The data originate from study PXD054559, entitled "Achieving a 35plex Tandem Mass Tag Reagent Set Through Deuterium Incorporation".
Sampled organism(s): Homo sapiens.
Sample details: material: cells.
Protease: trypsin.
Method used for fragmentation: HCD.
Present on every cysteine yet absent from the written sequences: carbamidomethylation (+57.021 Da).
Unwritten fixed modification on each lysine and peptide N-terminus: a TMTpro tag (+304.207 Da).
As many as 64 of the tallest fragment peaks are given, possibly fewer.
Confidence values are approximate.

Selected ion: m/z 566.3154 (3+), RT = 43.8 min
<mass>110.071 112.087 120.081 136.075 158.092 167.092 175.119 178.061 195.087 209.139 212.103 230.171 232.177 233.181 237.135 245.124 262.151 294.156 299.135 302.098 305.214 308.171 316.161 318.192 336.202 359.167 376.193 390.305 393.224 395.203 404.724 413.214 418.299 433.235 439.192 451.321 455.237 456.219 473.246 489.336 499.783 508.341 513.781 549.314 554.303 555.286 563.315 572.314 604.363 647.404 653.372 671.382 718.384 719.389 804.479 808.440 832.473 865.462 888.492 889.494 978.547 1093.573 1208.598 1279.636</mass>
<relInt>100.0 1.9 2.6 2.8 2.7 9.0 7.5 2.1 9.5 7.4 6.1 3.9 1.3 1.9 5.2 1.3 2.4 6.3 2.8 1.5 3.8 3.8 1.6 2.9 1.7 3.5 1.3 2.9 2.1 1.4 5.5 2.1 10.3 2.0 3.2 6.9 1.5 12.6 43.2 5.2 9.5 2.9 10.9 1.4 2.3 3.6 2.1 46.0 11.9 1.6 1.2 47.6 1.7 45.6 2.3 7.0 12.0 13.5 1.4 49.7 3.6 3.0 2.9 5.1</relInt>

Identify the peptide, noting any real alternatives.
LADDLGHVVPNSR, 99%

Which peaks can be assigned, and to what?
immonium H (110.071), b6 (889.494), y6 (671.382), y5 (572.314), b4 (719.389), y4 (473.246), y8 (865.462), y4-NH3 (456.219), b5 (832.473), b3 (604.363), b7++ (513.781), b1 (418.299), int GH (195.087), int GH-CO (167.092), y1 (175.119), int HV-CO (209.139), y7 (808.440), int GHV (294.156), int PN (212.103), y7++ (404.724), b2 (489.336), int HV (237.135), y12 (1279.636), tag ion (305.214), int LGH (308.171), y9 (978.547), y5-NH3 (555.286), y3-NH3 (359.167), y10 (1093.573), a1 (390.305), y11 (1208.598), int PNS (299.135), y1-NH3 (158.092), y2 (262.151), a5 (804.479), y5-H2O (554.303), b8++ (563.315), int GHVV (393.224), y8++ (433.235), immonium R-NH3 (112.087), int HVV (336.202), int ADD (302.098), y4-H2O (455.237), y3 (376.193), y2-NH3 (245.124), y6-H2O (653.372)